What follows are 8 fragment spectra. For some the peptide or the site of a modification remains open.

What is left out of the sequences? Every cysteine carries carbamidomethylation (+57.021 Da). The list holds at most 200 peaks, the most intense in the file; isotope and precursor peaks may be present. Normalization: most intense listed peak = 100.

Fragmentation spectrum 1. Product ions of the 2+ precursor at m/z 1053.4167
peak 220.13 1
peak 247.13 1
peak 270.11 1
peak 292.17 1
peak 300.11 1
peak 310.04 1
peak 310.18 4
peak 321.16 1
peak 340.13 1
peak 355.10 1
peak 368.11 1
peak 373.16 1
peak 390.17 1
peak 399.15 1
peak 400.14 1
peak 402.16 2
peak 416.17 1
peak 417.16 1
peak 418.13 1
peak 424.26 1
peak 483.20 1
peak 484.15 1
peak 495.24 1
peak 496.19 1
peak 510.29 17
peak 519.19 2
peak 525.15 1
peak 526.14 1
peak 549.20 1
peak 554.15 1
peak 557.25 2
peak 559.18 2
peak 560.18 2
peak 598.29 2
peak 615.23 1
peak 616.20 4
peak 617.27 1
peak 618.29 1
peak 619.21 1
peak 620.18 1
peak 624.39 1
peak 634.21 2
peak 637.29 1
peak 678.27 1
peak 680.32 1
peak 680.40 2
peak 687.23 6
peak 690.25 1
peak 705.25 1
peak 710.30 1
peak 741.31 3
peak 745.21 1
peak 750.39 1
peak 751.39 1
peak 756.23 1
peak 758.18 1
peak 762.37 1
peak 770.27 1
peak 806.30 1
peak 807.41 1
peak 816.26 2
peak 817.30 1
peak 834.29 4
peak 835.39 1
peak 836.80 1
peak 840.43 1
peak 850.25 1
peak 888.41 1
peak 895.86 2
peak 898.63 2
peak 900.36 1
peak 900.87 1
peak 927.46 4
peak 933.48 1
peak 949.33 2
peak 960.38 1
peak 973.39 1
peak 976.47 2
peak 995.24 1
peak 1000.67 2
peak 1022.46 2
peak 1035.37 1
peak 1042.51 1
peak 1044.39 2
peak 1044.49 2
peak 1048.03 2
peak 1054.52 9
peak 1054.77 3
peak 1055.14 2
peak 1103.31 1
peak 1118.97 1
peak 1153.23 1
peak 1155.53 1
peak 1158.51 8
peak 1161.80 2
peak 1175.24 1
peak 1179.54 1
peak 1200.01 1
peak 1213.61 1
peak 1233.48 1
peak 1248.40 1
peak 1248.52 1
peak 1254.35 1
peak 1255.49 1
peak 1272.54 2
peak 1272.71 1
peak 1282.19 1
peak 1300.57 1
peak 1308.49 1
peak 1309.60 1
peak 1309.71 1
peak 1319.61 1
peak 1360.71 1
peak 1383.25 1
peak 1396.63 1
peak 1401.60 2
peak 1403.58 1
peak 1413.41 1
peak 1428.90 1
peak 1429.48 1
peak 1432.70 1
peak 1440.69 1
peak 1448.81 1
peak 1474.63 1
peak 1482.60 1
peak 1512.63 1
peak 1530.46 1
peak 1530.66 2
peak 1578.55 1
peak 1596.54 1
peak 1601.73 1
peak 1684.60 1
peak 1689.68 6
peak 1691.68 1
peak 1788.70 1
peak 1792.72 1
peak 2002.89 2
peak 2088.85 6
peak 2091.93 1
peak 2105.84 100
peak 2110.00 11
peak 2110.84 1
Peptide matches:
- EGETCGAEDN[Deamidated]DSCGISLYK [95%]
Backbone bonds with an ion: 13 of 18; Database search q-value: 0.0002; Neutral mass: 2104.819 Da; Order not fixed by the main ion series: E1-G2, C5-G6, G14-I15, S16-L17, Y18-K19
Peak identities:
| m/z | ion |
|---|---|
| 292.17 | y2-H2O |
| 310.18 | y2 |
| 399.15 | b4-H2O |
| 417.16 | b4 |
| 510.29 | y4 |
| 559.18 | b5-H2O |
| 616.20 | b6-H2O |
| 634.21 | b6 |
| 680.40 | y6 |
| 687.23 | b7-H2O |
| 705.25 | b7 |
| 806.30 | a8 |
| 834.29 | b8 |
| 840.43 | y7 |
| 895.86 | y16++ |
| 927.46 | y8 |
| 949.33 | b9 |
| 960.38 | y17++ |
| 1042.51 | y9 |
| 1044.39 | parent-H2O++ |
| 1248.40 | b12-H2O |
| 1255.49 | y11-NH3 |
| 1272.54 | y11 |
| 1401.60 | y12 |
| 1512.63 | y14-NH3 |
| 1578.55 | b15-H2O |
| 1596.54 | b15 |
| 1689.68 | y15 |
| 2105.84 | parent |

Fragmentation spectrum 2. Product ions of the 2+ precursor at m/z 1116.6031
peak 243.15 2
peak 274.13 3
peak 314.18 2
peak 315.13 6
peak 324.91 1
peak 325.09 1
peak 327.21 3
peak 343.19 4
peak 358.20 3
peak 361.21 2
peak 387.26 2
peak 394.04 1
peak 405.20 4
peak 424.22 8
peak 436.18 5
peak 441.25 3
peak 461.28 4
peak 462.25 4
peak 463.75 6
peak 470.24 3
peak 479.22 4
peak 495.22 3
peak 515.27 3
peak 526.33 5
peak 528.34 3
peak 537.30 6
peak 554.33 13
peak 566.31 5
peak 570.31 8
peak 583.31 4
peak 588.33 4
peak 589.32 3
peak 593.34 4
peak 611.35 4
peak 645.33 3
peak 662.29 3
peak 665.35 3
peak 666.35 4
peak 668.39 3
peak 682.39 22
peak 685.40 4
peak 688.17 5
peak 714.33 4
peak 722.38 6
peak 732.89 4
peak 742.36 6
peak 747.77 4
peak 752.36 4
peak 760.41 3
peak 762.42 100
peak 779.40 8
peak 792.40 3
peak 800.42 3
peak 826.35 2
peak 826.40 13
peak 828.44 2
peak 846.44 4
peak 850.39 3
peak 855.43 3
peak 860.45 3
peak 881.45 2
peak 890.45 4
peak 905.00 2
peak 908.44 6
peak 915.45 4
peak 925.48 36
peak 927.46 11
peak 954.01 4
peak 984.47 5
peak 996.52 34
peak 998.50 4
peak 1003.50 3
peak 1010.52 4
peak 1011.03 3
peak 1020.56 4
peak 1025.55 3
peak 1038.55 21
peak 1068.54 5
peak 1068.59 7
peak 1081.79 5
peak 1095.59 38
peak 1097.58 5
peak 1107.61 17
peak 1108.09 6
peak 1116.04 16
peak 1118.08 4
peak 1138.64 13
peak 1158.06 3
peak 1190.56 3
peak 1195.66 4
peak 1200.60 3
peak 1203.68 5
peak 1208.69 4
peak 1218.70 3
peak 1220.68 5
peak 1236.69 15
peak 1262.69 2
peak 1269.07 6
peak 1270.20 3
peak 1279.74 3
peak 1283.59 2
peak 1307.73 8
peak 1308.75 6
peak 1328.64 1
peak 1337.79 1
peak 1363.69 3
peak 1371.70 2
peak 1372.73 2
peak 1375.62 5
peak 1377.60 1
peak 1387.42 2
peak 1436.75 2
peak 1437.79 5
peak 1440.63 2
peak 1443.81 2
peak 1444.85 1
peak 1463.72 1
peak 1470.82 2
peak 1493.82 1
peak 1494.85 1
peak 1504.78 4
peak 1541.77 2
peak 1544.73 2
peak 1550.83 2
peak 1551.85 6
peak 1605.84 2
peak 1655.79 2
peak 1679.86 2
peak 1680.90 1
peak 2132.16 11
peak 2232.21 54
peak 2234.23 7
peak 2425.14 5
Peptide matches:
- VLGGNLQGGELVVAYPYDLVR [99%]
Backbone bonds with an ion: 12 of 20; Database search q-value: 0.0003; Neutral mass: 2231.192 Da; Order not fixed by the main ion series: V1-L2, G3-N5, G9-E10, Y17-R21
Peak identities:
| m/z | ion |
|---|---|
| 424.22 | b5-NH3 |
| 441.25 | b5 |
| 495.22 | int AYPY |
| 537.30 | b6-NH3 |
| 554.33 | b6 |
| 589.32 | y10-NH3++ |
| 665.35 | y5 |
| 682.39 | b7 |
| 722.38 | b8-NH3 |
| 762.42 | y6 |
| 779.40 | b9-NH3 |
| 908.44 | b10-NH3 |
| 925.48 | b10 |
| 996.52 | y8 |
| 1010.52 | y19++ |
| 1020.56 | b11-H2O |
| 1038.55 | b11 |
| 1095.59 | y9 |
| 1107.61 | parent-H2O++ |
| 1108.09 | parent-NH3++ |
| 1218.70 | b13-H2O |
| 1236.69 | b13 |
| 1279.74 | a14 |
| 1307.73 | b14 |
| 1470.82 | b15 |
| 1493.82 | y13 |
| 1550.83 | y14 |
| 2232.21 | parent |

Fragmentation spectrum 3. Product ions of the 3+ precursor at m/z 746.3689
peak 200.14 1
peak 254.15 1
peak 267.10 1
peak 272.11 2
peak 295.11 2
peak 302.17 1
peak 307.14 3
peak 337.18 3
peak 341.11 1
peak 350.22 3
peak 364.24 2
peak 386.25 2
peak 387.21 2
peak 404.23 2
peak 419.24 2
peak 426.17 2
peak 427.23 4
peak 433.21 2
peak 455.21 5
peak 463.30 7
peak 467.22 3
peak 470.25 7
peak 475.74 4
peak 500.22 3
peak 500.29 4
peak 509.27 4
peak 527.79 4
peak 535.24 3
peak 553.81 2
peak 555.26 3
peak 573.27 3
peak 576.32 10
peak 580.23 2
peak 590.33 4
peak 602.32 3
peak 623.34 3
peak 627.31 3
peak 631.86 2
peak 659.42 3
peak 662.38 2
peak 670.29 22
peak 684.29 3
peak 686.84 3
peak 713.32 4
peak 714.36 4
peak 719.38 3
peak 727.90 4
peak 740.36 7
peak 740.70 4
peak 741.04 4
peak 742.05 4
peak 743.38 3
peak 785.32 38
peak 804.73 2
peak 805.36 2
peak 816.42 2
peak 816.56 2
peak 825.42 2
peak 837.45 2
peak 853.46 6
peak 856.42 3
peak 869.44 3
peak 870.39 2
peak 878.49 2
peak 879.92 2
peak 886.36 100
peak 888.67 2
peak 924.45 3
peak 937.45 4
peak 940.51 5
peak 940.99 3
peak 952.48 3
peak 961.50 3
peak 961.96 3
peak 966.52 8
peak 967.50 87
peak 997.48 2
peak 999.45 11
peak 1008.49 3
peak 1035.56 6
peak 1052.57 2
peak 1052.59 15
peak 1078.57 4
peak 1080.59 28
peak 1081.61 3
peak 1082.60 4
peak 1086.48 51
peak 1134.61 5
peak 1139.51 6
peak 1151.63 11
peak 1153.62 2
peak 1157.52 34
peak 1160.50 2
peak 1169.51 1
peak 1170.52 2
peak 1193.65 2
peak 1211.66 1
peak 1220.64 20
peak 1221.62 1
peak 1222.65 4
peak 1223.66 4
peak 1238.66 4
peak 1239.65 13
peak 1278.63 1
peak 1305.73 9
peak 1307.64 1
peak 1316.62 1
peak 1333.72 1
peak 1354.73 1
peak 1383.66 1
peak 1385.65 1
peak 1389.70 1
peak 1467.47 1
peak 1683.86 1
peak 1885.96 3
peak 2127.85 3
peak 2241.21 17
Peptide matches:
- VIHLQFN[Deamidated]NIASITDDTFCK [75%]
- VIHLQ[Deamidated]FNNIASITDDTFCK [20%]
Localization is not certain.
Neutral mass: 2236.085 Da
Peak identities (top candidate):
| m/z | ion |
|---|---|
| 307.14 | y2 |
| 350.22 | b3 |
| 364.24 | int IHL |
| 427.23 | b7++ |
| 463.30 | b4 |
| 475.74 | b8-NH3++ |
| 500.22 | y8++ |
| 535.24 | y9-NH3++ |
| 555.26 | y4 |
| 576.32 | b10++ |
| 670.29 | y5 |
| 740.36 | parent-H2O+++ |
| 740.70 | parent-H2O+++ isotope |
| 785.32 | y6 |
| 853.46 | b7 |
| 886.36 | y7 |
| 967.50 | b8 |
| 999.45 | y8 |
| 1052.59 | a9 |
| 1080.59 | b9 |
| 1086.48 | y9 |
| 1134.61 | b10-NH3 |
| 1139.51 | y10-H2O |
| 1151.63 | b10 |
| 1157.52 | y10 |
| 1220.64 | b11-H2O |
| 1221.62 | b11-NH3 |
| 1238.66 | b11 |
| 1333.72 | b12-H2O |

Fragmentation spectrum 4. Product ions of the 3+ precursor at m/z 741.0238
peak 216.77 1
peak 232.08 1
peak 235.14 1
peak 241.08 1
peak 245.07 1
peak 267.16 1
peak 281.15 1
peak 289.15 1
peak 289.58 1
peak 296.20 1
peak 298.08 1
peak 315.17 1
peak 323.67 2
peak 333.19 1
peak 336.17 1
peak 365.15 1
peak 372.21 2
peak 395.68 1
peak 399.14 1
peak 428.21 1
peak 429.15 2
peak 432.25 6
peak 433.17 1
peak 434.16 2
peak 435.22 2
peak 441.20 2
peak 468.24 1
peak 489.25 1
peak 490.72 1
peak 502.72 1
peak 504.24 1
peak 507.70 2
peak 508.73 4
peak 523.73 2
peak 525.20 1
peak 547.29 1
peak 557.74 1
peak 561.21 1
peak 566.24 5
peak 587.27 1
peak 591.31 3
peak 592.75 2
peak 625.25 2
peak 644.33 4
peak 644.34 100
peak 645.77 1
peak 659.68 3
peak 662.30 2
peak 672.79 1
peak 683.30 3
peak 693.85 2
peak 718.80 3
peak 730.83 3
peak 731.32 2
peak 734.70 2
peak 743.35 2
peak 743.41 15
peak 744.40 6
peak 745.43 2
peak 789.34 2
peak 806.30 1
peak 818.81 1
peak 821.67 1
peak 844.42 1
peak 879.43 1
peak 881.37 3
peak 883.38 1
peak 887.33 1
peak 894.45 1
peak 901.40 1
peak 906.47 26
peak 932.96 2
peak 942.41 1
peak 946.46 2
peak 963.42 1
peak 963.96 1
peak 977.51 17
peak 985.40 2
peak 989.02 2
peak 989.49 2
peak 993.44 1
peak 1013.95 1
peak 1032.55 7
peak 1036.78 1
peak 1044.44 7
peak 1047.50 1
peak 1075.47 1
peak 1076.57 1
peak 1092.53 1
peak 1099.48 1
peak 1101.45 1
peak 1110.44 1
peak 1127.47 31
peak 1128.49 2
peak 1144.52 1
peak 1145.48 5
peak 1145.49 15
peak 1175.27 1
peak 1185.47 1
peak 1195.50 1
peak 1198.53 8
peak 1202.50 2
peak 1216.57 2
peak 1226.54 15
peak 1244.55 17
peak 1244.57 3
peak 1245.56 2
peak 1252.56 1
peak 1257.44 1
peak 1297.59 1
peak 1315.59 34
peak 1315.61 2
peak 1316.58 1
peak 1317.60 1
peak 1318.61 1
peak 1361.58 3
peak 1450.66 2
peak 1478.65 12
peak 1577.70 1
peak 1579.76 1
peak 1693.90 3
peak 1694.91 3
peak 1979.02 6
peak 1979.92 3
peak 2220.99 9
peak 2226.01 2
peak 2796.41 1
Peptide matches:
- IQDNHDGTYTVAYVPDVTGR [99%]
Backbone bonds with an ion: 12 of 19; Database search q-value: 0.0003; Neutral mass: 2220.050 Da; Order not fixed by the main ion series: I1-Q2, N4-T8, T18-R20
Peak identities:
| m/z | ion |
|---|---|
| 333.19 | y3 |
| 372.21 | y7++ |
| 432.25 | y4 |
| 489.25 | y9++ |
| 547.29 | y5 |
| 644.34 | y6 |
| 730.83 | b13-H2O++ |
| 743.41 | y7 |
| 881.37 | b8 |
| 906.47 | y8 |
| 932.96 | y17++ |
| 977.51 | y9 |
| 1044.44 | b9 |
| 1076.57 | y10 |
| 1127.47 | b10-H2O |
| 1128.49 | b10-H2O isotope |
| 1145.48 | b10 |
| 1226.54 | b11-H2O |
| 1244.55 | b11 |
| 1245.56 | b11 isotope |
| 1297.59 | b12-H2O |
| 1315.59 | b12 |
| 1450.66 | a13 |
| 1478.65 | b13 |
| 1577.70 | b14 |
| 1979.92 | y18 |

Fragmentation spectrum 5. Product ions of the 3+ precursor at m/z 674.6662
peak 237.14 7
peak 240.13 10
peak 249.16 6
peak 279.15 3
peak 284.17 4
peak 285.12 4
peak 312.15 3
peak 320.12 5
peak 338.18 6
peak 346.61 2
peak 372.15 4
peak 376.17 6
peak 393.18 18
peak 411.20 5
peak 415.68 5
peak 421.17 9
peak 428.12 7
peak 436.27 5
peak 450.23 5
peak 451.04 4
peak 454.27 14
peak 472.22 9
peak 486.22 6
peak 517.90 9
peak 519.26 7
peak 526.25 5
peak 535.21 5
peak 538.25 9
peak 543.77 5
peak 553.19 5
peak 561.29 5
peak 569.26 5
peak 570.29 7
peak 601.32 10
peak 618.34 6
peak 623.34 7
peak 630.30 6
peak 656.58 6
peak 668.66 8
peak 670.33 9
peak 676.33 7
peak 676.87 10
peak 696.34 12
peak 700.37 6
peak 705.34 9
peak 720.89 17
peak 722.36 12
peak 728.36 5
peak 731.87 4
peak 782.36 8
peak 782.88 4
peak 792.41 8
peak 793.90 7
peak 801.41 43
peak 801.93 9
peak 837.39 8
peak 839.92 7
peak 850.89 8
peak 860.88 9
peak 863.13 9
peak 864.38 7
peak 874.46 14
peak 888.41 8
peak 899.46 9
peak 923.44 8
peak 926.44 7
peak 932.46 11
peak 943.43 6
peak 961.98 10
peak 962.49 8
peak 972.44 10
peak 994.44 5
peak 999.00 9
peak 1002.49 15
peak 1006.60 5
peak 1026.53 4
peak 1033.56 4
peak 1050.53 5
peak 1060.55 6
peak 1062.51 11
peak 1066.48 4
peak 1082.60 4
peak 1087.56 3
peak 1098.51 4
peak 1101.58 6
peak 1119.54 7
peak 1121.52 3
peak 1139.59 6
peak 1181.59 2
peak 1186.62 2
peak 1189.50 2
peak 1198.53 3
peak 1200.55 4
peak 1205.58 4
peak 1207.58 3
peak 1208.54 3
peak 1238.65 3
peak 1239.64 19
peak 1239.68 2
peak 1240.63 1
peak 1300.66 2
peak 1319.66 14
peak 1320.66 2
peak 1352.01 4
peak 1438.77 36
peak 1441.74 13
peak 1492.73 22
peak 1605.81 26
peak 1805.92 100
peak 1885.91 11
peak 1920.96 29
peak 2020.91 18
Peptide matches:
- TN[Deamidated]GFYSLHVQSWFGLHK [90%]
Backbone bonds with an ion: 9 of 16; Neutral mass: 2020.977 Da; Order not fixed by the main ion series: G3-F4, S6-L7, V9-Q10, S11-F13, G14-L15, H16-K17
Peak identities:
| m/z | ion |
|---|---|
| 284.17 | y2 |
| 320.12 | int N[Deamidated]GF |
| 393.18 | a4 |
| 421.17 | b4 |
| 436.27 | y4-H2O |
| 454.27 | y4 |
| 668.66 | parent-H2O+++ |
| 792.41 | y13-H2O++ |
| 801.41 | y13++ |
| 874.46 | y7 |
| 1101.58 | y9 |
| 1238.65 | y10 |
| 1438.77 | y12 |
| 1805.92 | y15 |
| 1920.96 | y16 |

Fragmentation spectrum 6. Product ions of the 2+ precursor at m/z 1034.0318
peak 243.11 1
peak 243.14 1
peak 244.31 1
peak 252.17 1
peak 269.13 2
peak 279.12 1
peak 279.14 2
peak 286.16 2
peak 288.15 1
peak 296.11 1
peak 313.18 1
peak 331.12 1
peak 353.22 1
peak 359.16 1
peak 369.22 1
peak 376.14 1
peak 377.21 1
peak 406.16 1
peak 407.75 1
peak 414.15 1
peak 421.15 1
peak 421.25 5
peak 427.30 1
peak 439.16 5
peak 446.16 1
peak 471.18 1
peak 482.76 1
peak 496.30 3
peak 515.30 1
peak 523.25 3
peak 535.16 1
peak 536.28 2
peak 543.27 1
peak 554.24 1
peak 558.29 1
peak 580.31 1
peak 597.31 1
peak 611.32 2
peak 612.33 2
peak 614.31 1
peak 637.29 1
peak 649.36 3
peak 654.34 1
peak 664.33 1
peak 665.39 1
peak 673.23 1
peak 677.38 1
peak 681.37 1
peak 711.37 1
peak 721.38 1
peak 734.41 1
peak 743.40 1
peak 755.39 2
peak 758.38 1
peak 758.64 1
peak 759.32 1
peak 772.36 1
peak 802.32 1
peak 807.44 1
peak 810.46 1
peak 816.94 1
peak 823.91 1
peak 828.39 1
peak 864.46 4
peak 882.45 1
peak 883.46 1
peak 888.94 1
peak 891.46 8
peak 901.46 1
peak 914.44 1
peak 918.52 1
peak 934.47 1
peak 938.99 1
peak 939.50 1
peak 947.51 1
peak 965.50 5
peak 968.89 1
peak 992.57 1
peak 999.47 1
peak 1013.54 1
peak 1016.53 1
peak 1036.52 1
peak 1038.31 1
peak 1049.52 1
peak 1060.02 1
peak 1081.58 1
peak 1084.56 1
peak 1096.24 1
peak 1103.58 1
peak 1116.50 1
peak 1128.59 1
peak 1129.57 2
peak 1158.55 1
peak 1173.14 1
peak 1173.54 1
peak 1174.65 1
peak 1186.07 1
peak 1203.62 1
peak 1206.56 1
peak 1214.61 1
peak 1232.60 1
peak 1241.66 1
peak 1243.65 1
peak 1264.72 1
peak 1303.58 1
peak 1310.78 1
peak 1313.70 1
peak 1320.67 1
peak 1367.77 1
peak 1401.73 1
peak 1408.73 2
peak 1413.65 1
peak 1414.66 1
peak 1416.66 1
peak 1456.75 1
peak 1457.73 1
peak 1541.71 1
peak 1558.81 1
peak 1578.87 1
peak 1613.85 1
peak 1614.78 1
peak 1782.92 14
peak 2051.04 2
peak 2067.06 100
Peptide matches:
- [Delta:H(2)C(2)]-MKPLDGSALYTGSALDFVR [80%]
- none of these [20%]
Neutral mass: 2066.049 Da
Peak identities:
| m/z | ion |
|---|---|
| 269.13 | b2-NH3 |
| 286.16 | b2 |
| 331.12 | int DGSA |
| 421.25 | y3 |
| 496.30 | b4 |
| 536.28 | y4 |
| 543.27 | b10-NH3++ |
| 611.32 | b5 |
| 612.33 | y11-H2O++ |
| 649.36 | y5 |
| 755.39 | b7 |
| 807.44 | y7 |
| 823.91 | b16++ |
| 864.46 | y8 |
| 882.45 | y17-H2O++ |
| 888.94 | b17-NH3++ |
| 891.46 | y17++ |
| 947.51 | y9-H2O |
| 965.50 | y9 |
| 1084.56 | b10-H2O |
| 1128.59 | y10 |
| 1203.62 | b11 |
| 1241.66 | y11 |
| 1456.75 | y14 |
| 2067.06 | parent |

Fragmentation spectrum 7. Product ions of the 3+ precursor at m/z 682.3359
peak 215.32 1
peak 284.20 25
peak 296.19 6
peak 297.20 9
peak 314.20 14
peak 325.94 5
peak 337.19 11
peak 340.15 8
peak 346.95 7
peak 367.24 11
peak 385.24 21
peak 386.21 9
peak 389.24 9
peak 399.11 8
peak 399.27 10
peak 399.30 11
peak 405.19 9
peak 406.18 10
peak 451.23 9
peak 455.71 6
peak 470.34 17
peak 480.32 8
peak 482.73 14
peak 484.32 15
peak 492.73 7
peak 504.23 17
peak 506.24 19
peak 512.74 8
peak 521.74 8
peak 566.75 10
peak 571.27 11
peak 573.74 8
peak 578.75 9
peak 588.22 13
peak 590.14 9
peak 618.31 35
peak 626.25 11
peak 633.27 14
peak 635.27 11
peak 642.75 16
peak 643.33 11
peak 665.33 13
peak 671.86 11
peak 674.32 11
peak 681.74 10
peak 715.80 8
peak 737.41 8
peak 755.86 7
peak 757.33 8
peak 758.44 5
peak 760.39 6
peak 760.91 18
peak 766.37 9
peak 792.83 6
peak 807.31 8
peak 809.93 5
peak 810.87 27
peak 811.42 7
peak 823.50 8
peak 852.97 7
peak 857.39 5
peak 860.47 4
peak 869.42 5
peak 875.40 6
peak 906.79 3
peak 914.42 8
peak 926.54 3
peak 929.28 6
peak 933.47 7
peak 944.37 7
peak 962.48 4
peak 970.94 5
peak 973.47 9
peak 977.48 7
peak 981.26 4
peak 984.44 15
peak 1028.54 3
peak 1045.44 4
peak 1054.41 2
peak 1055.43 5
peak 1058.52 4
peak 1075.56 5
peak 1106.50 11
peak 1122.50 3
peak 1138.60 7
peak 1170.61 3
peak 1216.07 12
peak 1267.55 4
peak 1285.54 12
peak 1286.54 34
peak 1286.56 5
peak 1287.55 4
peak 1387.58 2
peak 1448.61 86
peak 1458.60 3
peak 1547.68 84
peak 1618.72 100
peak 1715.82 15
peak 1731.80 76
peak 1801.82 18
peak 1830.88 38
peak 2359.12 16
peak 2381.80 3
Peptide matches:
- ITVIAVYEDGDGGHLTGN[Deamidated]GR [85%]
- none of these [15%]
Backbone bonds with an ion: 9 of 19; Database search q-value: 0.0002; Neutral mass: 2043.986 Da; Order not fixed by the main ion series: I1-T2, D9-G10, G12-R20
Peak identities:
| m/z | ion |
|---|---|
| 284.20 | int VIA |
| 296.19 | b3-H2O |
| 480.32 | b5-H2O |
| 492.73 | y10++ |
| 578.75 | y12++ |
| 715.80 | y14-H2O++ |
| 869.42 | y9 |
| 1285.54 | y13 |
| 1448.61 | y14 |
| 1547.68 | y15 |
| 1618.72 | y16 |
| 1731.80 | y17 |
| 1830.88 | y18 |

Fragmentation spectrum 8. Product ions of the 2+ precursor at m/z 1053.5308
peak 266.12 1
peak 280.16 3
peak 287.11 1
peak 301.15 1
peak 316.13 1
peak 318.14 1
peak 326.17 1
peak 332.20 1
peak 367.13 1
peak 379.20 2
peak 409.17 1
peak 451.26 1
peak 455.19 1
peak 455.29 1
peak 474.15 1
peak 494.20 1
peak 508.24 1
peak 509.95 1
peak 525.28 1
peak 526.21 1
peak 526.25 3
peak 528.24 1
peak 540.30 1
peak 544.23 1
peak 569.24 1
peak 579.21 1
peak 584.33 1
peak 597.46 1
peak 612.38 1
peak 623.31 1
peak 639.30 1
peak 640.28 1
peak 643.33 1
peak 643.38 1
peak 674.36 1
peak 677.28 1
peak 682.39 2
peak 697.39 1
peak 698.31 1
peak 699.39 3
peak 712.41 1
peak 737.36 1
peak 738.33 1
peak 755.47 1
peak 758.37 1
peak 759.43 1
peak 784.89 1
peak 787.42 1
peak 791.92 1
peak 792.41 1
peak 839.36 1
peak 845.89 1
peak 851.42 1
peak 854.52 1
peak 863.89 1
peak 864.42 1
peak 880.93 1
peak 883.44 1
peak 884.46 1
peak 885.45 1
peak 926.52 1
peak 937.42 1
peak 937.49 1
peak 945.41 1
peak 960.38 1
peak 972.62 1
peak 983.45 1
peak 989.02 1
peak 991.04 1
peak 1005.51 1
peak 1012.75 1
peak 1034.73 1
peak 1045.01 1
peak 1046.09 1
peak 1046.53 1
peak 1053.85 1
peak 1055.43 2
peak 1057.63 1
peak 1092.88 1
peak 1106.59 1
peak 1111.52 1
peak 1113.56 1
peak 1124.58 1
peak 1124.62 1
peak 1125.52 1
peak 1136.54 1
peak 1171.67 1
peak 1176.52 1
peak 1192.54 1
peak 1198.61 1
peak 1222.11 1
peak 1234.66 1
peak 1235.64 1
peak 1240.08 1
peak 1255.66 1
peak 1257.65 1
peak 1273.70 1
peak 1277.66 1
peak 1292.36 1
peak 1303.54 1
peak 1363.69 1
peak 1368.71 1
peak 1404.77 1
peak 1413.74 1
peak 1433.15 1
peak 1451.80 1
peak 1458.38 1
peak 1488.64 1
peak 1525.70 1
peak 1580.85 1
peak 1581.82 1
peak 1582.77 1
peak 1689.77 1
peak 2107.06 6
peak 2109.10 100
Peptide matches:
- EPVAEPDIMATNGVVHVITN [90%]
Backbone bonds with an ion: 8 of 19; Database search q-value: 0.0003; Neutral mass: 2105.047 Da; Order not fixed by the main ion series: P2-V3, A4-E5, A10-V14, V15-N20
Peak identities:
| m/z | ion |
|---|---|
| 326.17 | b3 |
| 379.20 | b4-H2O |
| 508.24 | b5-H2O |
| 526.25 | b5 |
| 623.31 | b6 |
| 682.39 | y6 |
| 738.33 | b7 |
| 851.42 | b8 |
| 989.02 | y19++ |
| 1045.01 | parent-NH3++ |
| 1106.59 | y11-H2O |
| 1124.62 | y11 |
| 1136.54 | b11-H2O |
| 1255.66 | y12 |
| 1368.71 | y13 |
| 1580.85 | y15 |

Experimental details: Material from Homo sapiens was analysed. The study examines how metabolic syndrome relates to restenosis after stenting in peripheral arterial disease, profiling the proteome and lysine 2-hydroxyisobutyrylation (Khib) in human femoral artery tissue. Whole-proteome and Khib-modified peptide analyses were performed on restenotic vessels from patients with and without metabolic syndrome. Protease used: trypsin. Acquired on timsTOF Pro. Charge deconvolution was applied to those fragments whose charge was readable.